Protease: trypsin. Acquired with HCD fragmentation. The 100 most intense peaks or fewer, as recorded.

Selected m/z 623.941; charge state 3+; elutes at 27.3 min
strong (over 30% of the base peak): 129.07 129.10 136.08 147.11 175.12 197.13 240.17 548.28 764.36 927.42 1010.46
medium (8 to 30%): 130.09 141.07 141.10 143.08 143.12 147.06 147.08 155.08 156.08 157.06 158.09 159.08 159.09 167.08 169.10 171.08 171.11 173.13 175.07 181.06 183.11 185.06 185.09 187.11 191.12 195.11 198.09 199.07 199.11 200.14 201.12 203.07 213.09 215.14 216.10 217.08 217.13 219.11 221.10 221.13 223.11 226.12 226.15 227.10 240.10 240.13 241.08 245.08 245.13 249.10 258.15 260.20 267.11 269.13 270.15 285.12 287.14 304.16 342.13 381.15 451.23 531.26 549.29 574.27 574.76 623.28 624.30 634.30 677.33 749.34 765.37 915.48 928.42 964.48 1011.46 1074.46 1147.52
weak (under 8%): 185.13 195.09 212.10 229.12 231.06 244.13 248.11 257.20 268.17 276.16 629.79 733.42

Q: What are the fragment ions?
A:
y1 +R: 175.12
y2 +E: 304.16
y3 +F: 451.23
y3^2+: 226.12
y4 +P: 548.28
y5 +E: 677.33
y6 +S: 764.36
y7 +Y: 927.42
y8 +M[+15.9949]: 1074.46
b2 +GA: 129.07
b3 +S: 216.10
y1-NH3: 158.09
y2-NH3: 287.14
y4-NH3: 531.26
y8-CH4SO: 1010.46
y9-CH4SO: 1147.52
b3-H2O: 198.09
b4-H2O: 285.12
internal-DQH: 381.15
imm. Y: 136.08
y4 13C: 549.29
y6 13C: 765.37
y7 13C: 928.42
y8-CH4SO 13C: 1011.46

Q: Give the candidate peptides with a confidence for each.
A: GASSIDQHM[+15.9949]YSEPFER
Chance of being right: 99%

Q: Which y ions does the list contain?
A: y1, y2, y3, y4, y5, y6, y7 and y8.

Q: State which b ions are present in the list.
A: b2 and b3.